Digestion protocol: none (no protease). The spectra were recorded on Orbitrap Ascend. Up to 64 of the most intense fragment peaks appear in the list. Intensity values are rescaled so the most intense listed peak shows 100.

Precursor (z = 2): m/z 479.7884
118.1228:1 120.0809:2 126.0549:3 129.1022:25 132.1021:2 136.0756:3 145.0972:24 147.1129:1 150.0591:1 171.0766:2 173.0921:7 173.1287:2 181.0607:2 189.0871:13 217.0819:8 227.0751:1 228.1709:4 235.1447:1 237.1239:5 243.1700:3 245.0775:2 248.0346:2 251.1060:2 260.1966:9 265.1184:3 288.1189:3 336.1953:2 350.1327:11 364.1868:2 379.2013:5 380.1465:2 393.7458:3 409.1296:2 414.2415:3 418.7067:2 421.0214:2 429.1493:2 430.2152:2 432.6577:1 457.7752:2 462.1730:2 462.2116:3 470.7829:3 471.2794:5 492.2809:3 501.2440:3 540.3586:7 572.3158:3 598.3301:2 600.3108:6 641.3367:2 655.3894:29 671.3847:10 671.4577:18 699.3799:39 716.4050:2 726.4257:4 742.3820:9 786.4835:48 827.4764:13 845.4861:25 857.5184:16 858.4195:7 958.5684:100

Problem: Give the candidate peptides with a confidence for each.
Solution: TADGRVVKL
Estimated confidence: very high

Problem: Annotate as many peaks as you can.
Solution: 132.1021 (y1); 260.1966 (y2); 671.4577 (y6); 786.4835 (y7); 393.7458 (y7++); 857.5184 (y8); 173.0921 (b2); 288.1189 (b3); 501.2440 (b5); 600.3108 (b6); 699.3799 (b7); 827.4764 (b8); 414.2415 (b8++); 243.1700 (y2-NH3); 145.0972 (a2); 572.3158 (a6); 671.3847 (a7); 470.7829 (prec-H2O++); 471.2794 (prec-NH3++); 958.5684 (prec)

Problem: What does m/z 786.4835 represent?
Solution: You are looking at y7 at m/z 786.4835, which corresponds to the last 7 residues (DGRVVKL), charge 1+.